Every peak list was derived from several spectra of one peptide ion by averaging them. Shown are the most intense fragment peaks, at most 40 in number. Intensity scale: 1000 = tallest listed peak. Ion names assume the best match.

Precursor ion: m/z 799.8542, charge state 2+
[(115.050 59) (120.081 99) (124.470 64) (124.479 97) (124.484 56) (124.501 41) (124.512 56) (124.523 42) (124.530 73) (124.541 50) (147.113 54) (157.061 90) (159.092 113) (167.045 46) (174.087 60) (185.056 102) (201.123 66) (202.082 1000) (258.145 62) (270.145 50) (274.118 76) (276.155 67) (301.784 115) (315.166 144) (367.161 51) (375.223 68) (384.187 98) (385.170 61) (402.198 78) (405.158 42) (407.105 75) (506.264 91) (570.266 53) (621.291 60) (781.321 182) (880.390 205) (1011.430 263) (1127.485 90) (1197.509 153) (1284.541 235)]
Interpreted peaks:
- y_1, 147.113
- y_2, 276.155
- y_3, 375.223
- y_4, 506.264
- y_5, 621.291
- y_6, 781.321
- y_7, 880.390
- y_8, 1011.430
- y_9, 1197.509
- y_10, 1284.541
- b_2, 202.082
- b_3, 315.166
- b_4, 402.198
- y_2-18, 258.145
- b_2-17, 185.056
- b_4-18, 384.187
- b_4-17, 385.170
- b_5-18, 570.266
- a_2, 174.087
- internal IS, 201.123
- internal SW, 274.118
- internal SWM, 405.158
- internal C(+57.02)DM, 407.105
- W immonium, 159.092
Sequence: SNISWMVC(+57.02)DMVEK
Assignment confidence: almost certain, 99%
Share of listed intensity explained: 76%
Bonds covered: 11 of 12
Protein: Ribosomal RNA large subunit methyltransferase M (rlmM, P0ADR6)
Position in protein: 269-281
Species: Escherichia coli

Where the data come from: This sample is of Escherichia coli origin. MS/MS fragmentation: HCD.